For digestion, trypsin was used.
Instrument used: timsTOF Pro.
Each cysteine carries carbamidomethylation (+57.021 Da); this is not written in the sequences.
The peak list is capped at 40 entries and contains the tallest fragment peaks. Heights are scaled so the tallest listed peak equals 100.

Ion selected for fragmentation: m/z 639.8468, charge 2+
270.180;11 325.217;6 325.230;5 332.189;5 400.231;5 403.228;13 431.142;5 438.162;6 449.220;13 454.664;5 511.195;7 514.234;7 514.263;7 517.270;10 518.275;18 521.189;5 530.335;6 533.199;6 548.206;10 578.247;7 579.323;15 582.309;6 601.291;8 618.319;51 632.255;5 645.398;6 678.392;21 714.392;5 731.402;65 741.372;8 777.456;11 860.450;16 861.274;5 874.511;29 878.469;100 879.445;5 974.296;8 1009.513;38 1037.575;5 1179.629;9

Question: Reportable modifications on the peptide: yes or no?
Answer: No modifications to list.

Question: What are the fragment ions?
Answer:
878.469 y(8)
731.402 y(7)
618.319 y(6)
1009.513 y(9)
403.228 y(4)
449.220 GLMF internal
270.180 b(3)
517.270 y(5)
601.291 y(6)-NH3
332.189 y(3)

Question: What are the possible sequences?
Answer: VGLMFITNANAK
Chance of being right: 0.99